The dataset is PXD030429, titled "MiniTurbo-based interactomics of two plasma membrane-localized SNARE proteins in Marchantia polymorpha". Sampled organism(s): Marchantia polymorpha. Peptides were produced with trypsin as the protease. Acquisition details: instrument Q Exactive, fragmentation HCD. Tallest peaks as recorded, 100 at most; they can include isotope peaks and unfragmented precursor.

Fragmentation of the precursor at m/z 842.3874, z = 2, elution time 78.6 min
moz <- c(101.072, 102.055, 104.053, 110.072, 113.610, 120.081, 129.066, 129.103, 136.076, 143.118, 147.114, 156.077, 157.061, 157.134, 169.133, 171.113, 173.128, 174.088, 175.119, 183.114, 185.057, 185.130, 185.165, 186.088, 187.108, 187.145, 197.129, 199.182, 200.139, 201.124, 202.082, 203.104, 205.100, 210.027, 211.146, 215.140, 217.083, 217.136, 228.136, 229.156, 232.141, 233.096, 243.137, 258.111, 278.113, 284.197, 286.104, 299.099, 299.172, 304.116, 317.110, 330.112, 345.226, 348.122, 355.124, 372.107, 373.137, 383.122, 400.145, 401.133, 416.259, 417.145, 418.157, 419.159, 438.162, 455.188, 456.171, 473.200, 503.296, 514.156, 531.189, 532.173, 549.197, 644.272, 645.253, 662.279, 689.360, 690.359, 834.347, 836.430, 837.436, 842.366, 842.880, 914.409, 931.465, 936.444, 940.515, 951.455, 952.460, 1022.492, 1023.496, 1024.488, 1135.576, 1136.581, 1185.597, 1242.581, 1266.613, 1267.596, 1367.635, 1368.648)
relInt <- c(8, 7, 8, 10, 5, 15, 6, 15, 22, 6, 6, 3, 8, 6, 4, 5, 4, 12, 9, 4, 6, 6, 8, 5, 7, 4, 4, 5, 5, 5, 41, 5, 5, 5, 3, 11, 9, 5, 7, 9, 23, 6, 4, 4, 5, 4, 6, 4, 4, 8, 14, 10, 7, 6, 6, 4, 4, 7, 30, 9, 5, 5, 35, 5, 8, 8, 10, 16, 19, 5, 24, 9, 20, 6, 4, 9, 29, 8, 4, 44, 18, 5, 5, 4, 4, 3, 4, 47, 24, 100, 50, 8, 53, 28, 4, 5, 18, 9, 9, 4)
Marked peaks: 175.119 [y1], 232.141 [y2], 345.226 [y3], 416.259 [y4], 503.296 [y5], 689.360 [y7], 836.430 [y8], 951.455 [y9], 1022.492 [y10], 1135.576 [y11], 1266.613 [y12], 202.082 [b2], 317.110 [b3], 418.157 [b4], 549.197 [b5], 662.279 [b6], 185.057 [b2-NH3], 299.099 [b3-H2O], 400.145 [b4-H2O], 401.133 [b4-NH3], 531.189 [b5-H2O], 532.173 [b5-NH3], 644.272 [b6-H2O], 645.253 [b6-NH3], 174.088 [a2], 143.118 [int. IG-CO], 157.134 [int. IA-CO], 171.113 [int. IG], 185.130 [int. IA], 205.100 [int. TM-CO], 217.083 [int. DT], 233.096 [int. TM], 286.104 [int. SDT-H2O], 304.116 [int. SDT], 330.112 [int. DTM-H2O], 348.122 [int. DTM], 102.055 [imm E], 104.053 [imm M], 120.081 [imm F], 419.159 [b4 isotope], 690.359 [y7 isotope], 837.436 [y8 isotope], 952.460 [y9 isotope], 1023.496 [y10 isotope], 1136.581 [y11 isotope]
Assignment: NSDTMIADFGESAIGR
How sure: 0.99
Elemental formula: C69H110N20O27S; Theoretical neutral mass: 1682.7570 Da; Share of listed intensity explained: 70%; Bonds covered: 13 of 15; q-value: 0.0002; Protein match: Alkaline/neutral invertase (AXG93_2528s2080, A0A176WNW2); Organism: Marchantia polymorpha; Stretches of unproven order: N1-S2, G10-E11